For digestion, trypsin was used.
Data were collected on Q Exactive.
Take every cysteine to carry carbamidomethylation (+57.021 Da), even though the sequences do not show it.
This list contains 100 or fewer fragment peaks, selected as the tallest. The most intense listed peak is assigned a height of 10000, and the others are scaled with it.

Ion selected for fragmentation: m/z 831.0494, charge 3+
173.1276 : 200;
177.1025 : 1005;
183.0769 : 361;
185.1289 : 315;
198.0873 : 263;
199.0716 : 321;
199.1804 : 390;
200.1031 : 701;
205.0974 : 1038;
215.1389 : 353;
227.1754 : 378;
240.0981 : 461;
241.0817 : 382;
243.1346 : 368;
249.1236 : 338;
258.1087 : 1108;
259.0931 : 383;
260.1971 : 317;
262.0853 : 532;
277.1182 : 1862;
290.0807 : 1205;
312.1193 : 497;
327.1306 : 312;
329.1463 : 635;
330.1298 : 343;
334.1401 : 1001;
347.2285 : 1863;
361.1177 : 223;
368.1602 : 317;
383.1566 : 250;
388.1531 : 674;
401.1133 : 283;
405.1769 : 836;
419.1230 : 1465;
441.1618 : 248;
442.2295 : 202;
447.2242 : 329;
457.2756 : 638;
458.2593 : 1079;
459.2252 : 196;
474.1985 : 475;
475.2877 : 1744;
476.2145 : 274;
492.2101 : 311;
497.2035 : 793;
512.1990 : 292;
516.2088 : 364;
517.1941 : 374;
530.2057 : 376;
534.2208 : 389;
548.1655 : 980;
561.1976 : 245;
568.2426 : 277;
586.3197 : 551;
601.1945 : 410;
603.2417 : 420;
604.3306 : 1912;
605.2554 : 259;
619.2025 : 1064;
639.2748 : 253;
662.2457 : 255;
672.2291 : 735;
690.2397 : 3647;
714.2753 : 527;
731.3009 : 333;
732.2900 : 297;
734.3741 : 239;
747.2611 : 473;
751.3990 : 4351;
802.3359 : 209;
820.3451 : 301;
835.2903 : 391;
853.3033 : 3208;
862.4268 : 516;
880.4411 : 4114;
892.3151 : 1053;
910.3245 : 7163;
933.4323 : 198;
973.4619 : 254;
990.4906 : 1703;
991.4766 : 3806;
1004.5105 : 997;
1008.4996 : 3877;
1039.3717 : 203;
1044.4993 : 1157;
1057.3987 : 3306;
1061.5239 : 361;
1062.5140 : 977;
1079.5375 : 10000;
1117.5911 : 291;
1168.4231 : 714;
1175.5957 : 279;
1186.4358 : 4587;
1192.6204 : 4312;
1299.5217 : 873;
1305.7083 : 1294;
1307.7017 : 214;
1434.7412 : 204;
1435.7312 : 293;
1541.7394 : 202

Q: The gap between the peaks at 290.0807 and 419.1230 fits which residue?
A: Taking the difference yields 129.0423, in agreement with glutamate (E), residue mass 129.0426.

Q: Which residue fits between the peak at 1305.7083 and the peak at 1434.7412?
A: The gap is 129.0329, which matches glutamate (E), residue mass 129.0426.

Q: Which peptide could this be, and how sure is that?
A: CEEEAAYGFELLAQEFEQSIK [99%]

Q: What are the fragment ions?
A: 177.1025 = int. GF-CO | 185.1289 = int. LA | 199.1804 = int. LL-CO | 200.1031 = int. AQ | 205.0974 = int. GF | 215.1389 = int. EL-CO | 227.1754 = int. LL | 240.0981 = int. QE-H2O | 241.0817 = int. EE-H2O | 243.1346 = int. EL | 249.1236 = int. FE-CO | 258.1087 = int. QE | 259.0931 = int. EE | 260.1971 = y2 | 262.0853 = a2 | 277.1182 = int. FE | 290.0807 = b2 | 312.1193 = int. EEA-H2O | 329.1463 = int. AQE | 330.1298 = int. EEA | 334.1401 = int. GFE | 347.2285 = y3 | 368.1602 = int. YGF | 401.1133 = b3-H2O | 405.1769 = int. QEF | 419.1230 = b3 | 442.2295 = int. LAQE | 447.2242 = int. GFEL | 457.2756 = y4-H2O | 458.2593 = y4-NH3 | 475.2877 = y4 | 476.2145 = int. AQEF | 492.2101 = int. FEQS | 497.2035 = int. YGFE | 534.2208 = int. QEFE | 548.1655 = b4 | 586.3197 = y5-H2O | 601.1945 = b5-H2O | 604.3306 = y5 | 619.2025 = b5 | 662.2457 = a6 | 672.2291 = b6-H2O | 690.2397 = b6 | 734.3741 = y6-NH3 | 751.3990 = y6 | 835.2903 = b7-H2O | 853.3033 = b7 | 862.4268 = y7-H2O | 880.4411 = y7 | 892.3151 = b8-H2O | 910.3245 = b8 | 990.4906 = y8-H2O | 991.4766 = y8-NH3 | 1008.4996 = y8 | 1057.3987 = b9 | 1061.5239 = y9-H2O | 1062.5140 = y9-NH3 | 1079.5375 = y9 | 1168.4231 = b10-H2O | 1175.5957 = y10-NH3 | 1186.4358 = b10 | 1192.6204 = y10 | 1299.5217 = b11 | 1305.7083 = y11 | 1434.7412 = y12

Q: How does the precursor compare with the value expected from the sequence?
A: Referenced to the computed m/z of 831.0493, the error is +0.1 ppm.

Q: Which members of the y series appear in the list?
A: y2, y3, y4, y5, y6, y7, y8, y9, y10, y11 and y12.

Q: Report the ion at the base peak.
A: The peak at m/z 1079.5375 belongs to y9, i.e. the last 9 residues (AQEFEQSIK), charge 1+.